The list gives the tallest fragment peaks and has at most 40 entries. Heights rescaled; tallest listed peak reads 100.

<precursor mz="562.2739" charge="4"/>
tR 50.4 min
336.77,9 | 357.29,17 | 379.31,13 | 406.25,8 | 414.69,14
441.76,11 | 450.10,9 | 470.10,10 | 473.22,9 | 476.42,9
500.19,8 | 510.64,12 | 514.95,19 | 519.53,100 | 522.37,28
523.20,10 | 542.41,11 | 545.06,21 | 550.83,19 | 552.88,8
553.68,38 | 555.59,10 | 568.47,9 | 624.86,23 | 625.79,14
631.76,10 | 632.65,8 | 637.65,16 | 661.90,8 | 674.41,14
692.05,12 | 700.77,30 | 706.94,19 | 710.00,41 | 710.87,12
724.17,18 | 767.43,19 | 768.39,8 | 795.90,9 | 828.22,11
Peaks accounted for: {"y13^2 or b13^2": 710.00, "y11^2 or b11^2": 624.86, "b14^2": 767.43, "y6^2": 357.29, "b7^2 or y7^2": 414.69, "y12^2": 674.41, "y7 or b7": 828.22, "y4": 470.10, "b4": 473.22, "y10^2": 568.47, "b15^2": 795.90, "b8^2 or y12^3": 450.10}
Peptide: GDYHNLQAVLHAVN[Deamidated]GWHGEK [good, 95%]
Modified residues: deamidation on N14; Formula: C100H144N30O30; Bond coverage: 6 of 19; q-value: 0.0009; Observed mass: 2245.066 Da; Residues whose order the peaks leave open: G1-H4, N5-A8, V9-L10, H11-N14, H17-K20

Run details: The digesting enzyme was trypsin. How were the ions fragmented? By CID. Expect fragment mass errors of up to 0.5 m/z.